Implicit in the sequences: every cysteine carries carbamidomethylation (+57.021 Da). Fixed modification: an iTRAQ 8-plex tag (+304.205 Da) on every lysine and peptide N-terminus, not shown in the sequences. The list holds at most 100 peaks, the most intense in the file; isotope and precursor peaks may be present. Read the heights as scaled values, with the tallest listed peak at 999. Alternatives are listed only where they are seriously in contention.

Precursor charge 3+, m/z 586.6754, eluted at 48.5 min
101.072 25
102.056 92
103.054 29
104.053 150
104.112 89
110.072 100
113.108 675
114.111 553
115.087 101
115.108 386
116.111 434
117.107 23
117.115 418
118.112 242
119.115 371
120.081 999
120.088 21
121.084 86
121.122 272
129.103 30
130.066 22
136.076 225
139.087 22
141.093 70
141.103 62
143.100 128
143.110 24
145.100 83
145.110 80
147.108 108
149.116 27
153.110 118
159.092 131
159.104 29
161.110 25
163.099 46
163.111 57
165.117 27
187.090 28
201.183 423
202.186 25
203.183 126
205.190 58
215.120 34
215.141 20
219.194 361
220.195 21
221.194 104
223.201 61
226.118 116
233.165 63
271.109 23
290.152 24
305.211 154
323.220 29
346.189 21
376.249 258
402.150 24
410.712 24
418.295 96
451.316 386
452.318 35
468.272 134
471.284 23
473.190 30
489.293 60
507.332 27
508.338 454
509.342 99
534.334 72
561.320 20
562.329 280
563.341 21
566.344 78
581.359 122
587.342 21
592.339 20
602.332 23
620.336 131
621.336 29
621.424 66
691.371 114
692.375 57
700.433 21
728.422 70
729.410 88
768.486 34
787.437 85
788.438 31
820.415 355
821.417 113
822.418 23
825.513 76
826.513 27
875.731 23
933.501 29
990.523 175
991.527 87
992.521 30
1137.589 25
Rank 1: PSMAEIGFIGK, firm, 99%
Monoisotopic mass: 1757.0007 Da
Mass error: +2.1 ppm
Intensity explained: 52%
Order not shown by the fragments: P1-S2
Peak assignments: 113.11 [tag reporter] | 114.11 [tag reporter] | 508.34 [y2] | 116.11 [tag reporter] | 117.12 [tag reporter] | 451.32 [y1] | 115.11 [tag reporter] | 119.12 [tag reporter] | 820.42 [b5] | 121.12 [tag reporter] | 118.11 [tag reporter] | 990.52 [b7] | 305.21 [cleaved tag] | 104.05 [immonium M] | 620.34 [b3] | 691.37 [b4] | 821.42 [b5 isotope] | 509.34 [y2 isotope] | 102.06 [immonium E] | 991.53 [b7 isotope] | 825.51 [y5] | 621.42 [y3] | 489.29 [b2] | 692.38 [b4 isotope] | 452.32 [y1 isotope] | 768.49 [y4] | 933.50 [b6] | 621.34 [b3 isotope] | 826.51 [y5 isotope] | 1137.59 [b8] | 117.11 [tag reporter] | 822.42 [b5 2nd isotope] | 471.28 [b2-H2O] | 602.33 [b3-H2O] | 592.34 [a3] | 561.32 [y8-NH3^2]

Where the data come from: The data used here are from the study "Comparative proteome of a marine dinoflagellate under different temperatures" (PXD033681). Sample organism: Prorocentrum donghaiense. Sample details: material: cells; medium: K medium in filtered seawater (30 psu); itraq mix: 19, 22, 25 and 28 °C, two biological replicates each. Proteins were cut into peptides with trypsin. Acquisition: HCD on Q Exactive.